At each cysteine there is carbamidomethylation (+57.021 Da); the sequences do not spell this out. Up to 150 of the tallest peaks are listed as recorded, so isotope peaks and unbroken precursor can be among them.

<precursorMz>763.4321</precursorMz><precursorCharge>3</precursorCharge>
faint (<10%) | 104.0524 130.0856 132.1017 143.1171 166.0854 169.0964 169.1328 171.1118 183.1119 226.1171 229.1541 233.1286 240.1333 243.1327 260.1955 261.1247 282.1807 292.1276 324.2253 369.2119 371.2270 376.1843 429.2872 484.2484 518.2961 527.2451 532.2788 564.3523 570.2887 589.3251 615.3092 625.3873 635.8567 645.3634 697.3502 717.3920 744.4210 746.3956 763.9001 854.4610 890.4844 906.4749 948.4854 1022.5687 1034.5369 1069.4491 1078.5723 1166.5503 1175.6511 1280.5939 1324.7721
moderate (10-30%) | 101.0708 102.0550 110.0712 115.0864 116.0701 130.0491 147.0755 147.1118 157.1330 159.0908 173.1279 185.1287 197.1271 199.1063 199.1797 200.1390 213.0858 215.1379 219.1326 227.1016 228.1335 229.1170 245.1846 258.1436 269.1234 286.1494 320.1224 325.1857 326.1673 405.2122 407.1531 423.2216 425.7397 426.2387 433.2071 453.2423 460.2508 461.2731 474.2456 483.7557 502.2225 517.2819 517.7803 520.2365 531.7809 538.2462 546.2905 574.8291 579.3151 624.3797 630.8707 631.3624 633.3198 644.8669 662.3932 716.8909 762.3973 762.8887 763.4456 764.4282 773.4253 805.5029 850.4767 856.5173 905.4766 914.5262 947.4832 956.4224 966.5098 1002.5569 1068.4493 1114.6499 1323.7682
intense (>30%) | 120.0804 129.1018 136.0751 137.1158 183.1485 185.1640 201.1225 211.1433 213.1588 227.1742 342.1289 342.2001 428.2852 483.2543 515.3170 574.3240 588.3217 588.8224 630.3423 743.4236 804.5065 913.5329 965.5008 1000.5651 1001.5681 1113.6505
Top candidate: ERPKLPEDPLLSGLLDSPALK
Certainty: confident
Modifications: none; Formula: C103H174N26O32; Intensity explained: 44%; Observed mass: 2287.274 Da; Order not shown by the fragments: E1-R2, P3-L5, P6-E7, P18-A19
Explained peaks:
  102.0550 a(1)
  129.1018 y(1)-H2O
  130.0856 y(1)-NH3
  147.1118 y(1)
  240.1333 internal LSG-H2O
  258.1436 internal LSG
  260.1955 y(2)
  269.1234 b(2)-NH3
  282.1807 internal PAL
  286.1494 b(2)
  324.2253 internal PLL
  326.1673 internal DPL
  342.1289 internal PED
  342.2001 internal LLD
  369.2119 internal SPAL
  371.2270 internal LLSG
  425.7397 b(7)^2+
  426.2387 b(7)^2+ 13C
  428.2852 y(4)
  429.2872 y(4) 13C
  474.2456 b(8)-H2O^2+
  483.2543 b(8)^2+
  483.7557 b(8)^2+ 13C
  515.3170 y(5)
  531.7809 b(9)^2+
  532.2788 b(9)^2+ 13C
  579.3151 b(10)-H2O^2+
  588.3217 b(10)^2+
  588.8224 b(10)^2+ 13C
  589.3251 b(10)^2+ 13C2
  624.3797 b(5)
  625.3873 b(5) 13C
  630.3423 y(6)
  635.8567 b(11)-H2O^2+
  644.8669 b(11)^2+
  645.3634 b(11)^2+ 13C
  662.3932 y(13)^2+
  716.8909 b(13)^2+
  717.3920 b(13)^2+ 13C
  743.4236 y(7)
  744.4210 y(7) 13C
  773.4253 b(14)^2+
  850.4767 b(7)
  856.5173 y(8)
  913.5329 y(9)
  947.4832 b(8)-H2O
  948.4854 b(8)-H2O 13C
  965.5008 b(8)
  966.5098 b(8) 13C
  1000.5651 y(10)
  1001.5681 y(10) 13C
  1113.6505 y(11)
  1114.6499 y(11) 13C
  1323.7682 y(13)
  1324.7721 y(13) 13C

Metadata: The sample was sourced from Homo sapiens. Conditions of this sample: material: cell lysate; method: SILAC, Q Exactive; silac pair: MCF-10A vs MCF-7. Spectra were acquired by HCD fragmentation.